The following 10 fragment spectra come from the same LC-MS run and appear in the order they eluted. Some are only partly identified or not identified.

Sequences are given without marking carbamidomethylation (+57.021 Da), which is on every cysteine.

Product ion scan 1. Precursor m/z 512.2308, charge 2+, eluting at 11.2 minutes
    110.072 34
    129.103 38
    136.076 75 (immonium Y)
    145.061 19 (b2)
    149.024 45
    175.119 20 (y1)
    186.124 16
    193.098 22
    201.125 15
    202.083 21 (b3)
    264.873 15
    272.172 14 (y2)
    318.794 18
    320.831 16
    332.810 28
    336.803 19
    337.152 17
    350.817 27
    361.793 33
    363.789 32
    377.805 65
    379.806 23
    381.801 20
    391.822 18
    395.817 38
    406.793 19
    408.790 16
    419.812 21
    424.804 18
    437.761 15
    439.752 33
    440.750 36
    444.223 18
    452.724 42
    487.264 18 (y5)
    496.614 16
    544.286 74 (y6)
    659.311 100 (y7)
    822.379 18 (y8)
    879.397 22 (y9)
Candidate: SGGYDGGSAPR [confident, 99%]

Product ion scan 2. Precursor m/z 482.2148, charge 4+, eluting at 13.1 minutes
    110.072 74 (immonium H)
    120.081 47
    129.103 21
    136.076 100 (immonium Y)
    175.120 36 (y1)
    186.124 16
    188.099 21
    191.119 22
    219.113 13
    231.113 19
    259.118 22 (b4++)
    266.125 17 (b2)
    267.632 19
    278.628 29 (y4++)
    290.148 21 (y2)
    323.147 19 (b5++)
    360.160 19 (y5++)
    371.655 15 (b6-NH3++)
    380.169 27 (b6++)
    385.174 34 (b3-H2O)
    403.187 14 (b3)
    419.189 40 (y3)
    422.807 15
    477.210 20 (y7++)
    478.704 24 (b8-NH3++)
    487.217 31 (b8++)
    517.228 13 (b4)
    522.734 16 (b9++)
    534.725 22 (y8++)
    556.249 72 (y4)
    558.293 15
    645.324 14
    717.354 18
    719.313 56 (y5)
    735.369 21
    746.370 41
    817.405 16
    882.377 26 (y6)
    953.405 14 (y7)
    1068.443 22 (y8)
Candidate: HQHNQNVDAYYHEDR [confident, 99%]
Likely also present: FATSPNAEK/2 at m/z 482.74, with 219.113 (b2), 558.293 (y5), 645.324 (y6), 746.370 (y7), 817.405 (y8)

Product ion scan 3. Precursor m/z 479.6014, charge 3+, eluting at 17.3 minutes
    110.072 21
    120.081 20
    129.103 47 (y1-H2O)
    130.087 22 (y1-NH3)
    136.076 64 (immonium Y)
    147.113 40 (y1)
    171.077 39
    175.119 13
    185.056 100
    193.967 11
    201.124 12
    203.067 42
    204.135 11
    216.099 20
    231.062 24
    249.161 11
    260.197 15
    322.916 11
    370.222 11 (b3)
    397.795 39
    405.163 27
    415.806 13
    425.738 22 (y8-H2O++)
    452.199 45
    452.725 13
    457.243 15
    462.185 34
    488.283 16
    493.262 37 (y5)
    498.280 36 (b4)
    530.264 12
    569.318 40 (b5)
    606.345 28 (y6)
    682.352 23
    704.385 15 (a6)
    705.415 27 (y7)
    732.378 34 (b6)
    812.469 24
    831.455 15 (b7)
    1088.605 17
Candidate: RVNQAYVIGTSTK [confident, 99%]

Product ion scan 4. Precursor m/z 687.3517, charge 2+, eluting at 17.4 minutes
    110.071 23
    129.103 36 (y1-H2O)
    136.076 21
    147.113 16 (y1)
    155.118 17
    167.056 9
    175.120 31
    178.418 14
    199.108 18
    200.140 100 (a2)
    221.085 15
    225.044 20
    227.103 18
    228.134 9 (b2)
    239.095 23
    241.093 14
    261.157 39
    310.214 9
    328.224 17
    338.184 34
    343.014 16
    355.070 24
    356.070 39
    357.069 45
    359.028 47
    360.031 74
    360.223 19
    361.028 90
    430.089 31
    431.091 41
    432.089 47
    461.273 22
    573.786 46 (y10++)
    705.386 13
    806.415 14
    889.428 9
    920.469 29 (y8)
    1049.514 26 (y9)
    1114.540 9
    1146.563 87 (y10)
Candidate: NIPENTSTEQLK [confident, 98%]

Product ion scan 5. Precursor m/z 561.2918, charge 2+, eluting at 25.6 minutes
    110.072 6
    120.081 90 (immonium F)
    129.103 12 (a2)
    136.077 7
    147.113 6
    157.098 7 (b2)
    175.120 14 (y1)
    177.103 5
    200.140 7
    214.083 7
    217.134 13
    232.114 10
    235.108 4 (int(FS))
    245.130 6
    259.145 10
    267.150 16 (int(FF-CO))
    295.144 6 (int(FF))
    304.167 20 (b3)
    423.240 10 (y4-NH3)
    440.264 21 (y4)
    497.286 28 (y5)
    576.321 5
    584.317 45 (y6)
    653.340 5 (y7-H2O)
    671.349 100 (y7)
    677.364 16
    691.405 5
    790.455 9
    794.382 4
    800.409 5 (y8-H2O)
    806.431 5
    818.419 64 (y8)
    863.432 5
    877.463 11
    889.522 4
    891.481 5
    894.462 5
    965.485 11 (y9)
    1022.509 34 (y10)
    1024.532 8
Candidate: VGFFSSGPPAR [confident, 99%]

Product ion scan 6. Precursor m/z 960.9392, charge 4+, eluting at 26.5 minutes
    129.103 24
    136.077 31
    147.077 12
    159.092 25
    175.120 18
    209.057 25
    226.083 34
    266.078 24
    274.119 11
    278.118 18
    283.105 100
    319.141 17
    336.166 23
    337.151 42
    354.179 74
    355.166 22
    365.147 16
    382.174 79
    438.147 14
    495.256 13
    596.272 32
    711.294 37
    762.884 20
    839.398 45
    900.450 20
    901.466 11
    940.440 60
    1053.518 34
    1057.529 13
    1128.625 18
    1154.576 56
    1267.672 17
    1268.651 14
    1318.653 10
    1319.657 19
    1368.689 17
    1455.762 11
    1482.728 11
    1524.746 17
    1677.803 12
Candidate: no reliable match

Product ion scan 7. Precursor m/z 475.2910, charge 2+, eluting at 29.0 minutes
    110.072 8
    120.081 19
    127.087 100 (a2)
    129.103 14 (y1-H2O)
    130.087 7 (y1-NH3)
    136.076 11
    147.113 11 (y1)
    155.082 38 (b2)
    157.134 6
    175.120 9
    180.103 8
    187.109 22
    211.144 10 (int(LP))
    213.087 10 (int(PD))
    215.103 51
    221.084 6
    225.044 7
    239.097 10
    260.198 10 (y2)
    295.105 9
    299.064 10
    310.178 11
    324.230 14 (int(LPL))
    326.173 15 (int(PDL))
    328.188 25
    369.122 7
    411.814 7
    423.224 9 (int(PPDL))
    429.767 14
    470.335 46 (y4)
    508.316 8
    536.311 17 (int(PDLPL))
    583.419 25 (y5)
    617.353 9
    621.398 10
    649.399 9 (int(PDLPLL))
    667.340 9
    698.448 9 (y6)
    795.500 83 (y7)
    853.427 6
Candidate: GPPDLPLLK [confident, 99%]

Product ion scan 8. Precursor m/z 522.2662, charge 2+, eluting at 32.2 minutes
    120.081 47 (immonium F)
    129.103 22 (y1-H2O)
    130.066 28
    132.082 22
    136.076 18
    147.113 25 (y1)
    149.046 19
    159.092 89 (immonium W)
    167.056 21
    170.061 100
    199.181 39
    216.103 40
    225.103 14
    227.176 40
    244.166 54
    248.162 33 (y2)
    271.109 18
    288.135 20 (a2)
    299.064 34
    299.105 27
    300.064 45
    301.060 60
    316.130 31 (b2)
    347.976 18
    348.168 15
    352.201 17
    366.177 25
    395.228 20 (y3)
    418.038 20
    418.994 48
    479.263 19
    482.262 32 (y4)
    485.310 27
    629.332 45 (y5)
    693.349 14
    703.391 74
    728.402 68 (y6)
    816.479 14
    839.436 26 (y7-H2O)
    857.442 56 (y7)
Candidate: WEVFSFTK [confident, 99%]

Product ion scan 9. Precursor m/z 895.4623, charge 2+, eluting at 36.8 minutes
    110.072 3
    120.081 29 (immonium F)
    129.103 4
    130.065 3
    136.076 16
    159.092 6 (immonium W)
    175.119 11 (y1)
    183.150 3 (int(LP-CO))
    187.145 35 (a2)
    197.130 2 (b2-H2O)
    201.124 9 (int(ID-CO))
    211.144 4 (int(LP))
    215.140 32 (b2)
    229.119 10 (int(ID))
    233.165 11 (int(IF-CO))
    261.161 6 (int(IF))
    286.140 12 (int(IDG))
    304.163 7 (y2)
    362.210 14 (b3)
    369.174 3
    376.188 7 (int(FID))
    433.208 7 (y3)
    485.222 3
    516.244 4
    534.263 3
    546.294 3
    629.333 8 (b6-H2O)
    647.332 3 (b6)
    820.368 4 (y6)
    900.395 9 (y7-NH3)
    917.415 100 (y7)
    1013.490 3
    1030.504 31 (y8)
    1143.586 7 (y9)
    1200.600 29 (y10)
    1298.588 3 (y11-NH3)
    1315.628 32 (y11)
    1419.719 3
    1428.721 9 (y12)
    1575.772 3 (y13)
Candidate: TIFIDGLLPSWNEER [confident, 99%]

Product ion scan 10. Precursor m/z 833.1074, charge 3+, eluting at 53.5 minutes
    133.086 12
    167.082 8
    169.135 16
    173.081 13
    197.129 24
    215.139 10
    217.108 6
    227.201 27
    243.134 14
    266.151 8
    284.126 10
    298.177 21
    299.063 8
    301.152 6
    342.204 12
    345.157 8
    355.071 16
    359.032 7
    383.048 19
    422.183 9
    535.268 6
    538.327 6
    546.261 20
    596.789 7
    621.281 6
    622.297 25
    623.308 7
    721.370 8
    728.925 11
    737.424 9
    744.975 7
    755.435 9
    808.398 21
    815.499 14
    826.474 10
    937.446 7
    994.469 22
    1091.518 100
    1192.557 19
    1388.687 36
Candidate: unassigned

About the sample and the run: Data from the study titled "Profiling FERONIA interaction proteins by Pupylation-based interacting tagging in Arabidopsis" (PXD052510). This sample is of Arabidopsis thaliana origin. Sample details: strain: Col-0; extract: anti-FLAG immunoprecipitation of pupylated proteins. The protein sample was treated with trypsin for digestion. For these measurements the instrument was Orbitrap Fusion Lumos and fragmentation was done by HCD.